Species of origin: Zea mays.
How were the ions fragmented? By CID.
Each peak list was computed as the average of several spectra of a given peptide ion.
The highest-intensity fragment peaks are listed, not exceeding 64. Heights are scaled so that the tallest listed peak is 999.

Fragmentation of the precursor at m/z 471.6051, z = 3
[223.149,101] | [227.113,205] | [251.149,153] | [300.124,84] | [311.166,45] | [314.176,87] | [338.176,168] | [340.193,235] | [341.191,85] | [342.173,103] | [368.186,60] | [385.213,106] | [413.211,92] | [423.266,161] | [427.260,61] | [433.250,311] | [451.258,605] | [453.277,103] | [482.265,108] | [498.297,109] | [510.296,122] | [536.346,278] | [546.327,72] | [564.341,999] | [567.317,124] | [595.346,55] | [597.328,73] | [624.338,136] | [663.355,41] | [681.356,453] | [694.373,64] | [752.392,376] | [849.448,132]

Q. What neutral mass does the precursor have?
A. 1411.793 Da = 3 × (m/z − 1.00728).

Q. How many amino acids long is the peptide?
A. Length: 15 residues.

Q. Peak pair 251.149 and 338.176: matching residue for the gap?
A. Measured gap 87.027 versus residue mass 87.032: a match to serine (S).

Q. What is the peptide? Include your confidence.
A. HLSLLPAGGGGILAH
Chance of being right: 0.99

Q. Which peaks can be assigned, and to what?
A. a2 (223.149); y2 (227.113); b2 (251.149); b3 (338.176); y3 (340.193); y3+i (341.191); a4 (423.266); b4-18 (433.250); b4 (451.258); y4 (453.277); y5 (510.296); a5 (536.346); b5-18 (546.327); b5 (564.341); y6 (567.317); y7 (624.338); y8 (681.356); y9 (752.392); y10 (849.448)

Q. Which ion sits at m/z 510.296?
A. m/z 510.296 is labelled y5, which refers to the last 5 residues (GILAH), charge 1+.

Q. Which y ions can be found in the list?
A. y2, y3, y4, y5, y6, y7, y8, y9 and y10.

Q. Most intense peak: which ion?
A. The peak at m/z 564.341 is the ion b5, which here means the first 5 residues (HLSLL), charge 1+.